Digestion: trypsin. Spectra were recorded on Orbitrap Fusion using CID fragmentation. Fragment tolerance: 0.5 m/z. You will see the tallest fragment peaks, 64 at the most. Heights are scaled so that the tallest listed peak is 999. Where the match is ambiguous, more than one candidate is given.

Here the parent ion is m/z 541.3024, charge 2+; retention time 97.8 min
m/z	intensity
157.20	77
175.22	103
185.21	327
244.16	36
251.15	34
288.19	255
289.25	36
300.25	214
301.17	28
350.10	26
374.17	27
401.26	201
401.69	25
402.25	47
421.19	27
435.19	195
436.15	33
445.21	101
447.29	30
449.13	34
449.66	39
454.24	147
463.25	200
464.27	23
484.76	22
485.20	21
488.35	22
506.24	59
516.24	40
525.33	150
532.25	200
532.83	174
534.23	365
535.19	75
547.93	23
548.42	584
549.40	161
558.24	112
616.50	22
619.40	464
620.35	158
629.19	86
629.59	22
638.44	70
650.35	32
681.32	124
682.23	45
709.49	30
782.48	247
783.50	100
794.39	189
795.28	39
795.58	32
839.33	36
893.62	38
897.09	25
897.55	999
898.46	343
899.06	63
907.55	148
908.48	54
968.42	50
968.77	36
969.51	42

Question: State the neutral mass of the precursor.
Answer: Subtract 1.00728 from the m/z and multiply the result by 2: 1080.590 Da.

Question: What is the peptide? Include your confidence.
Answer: LADYAFLLR [very high]

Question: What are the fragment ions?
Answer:
897.55  y7
548.42  y4
619.40  y5
534.23  b5
898.46  y7 iso1
185.21  b2
288.19  y2
782.48  y6
300.25  b3
401.26  y3
532.25  precursor-H2O++
463.25  b4
794.39  b7
549.40  y4 iso1
620.35  y5 iso1
907.55  b8
681.32  b6
175.22  y1
445.21  b4-H2O
783.50  y6 iso1
535.19  b5 iso1
506.24  a5
908.48  b8 iso1
682.23  b6 iso1
516.24  b5-H2O
795.28  b7 iso1
464.27  b4 iso1
484.76  y8++

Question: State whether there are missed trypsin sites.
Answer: No missed sites.

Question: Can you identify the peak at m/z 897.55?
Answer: The signal at m/z 897.55 corresponds to y7, namely the last 7 residues (DYAFLLR), charge 1+.

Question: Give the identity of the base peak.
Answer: At m/z 897.55: y7, corresponding to the last 7 residues (DYAFLLR), charge 1+.

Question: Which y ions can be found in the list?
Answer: y1, y2, y3, y4, y5, y6, y7 and y8.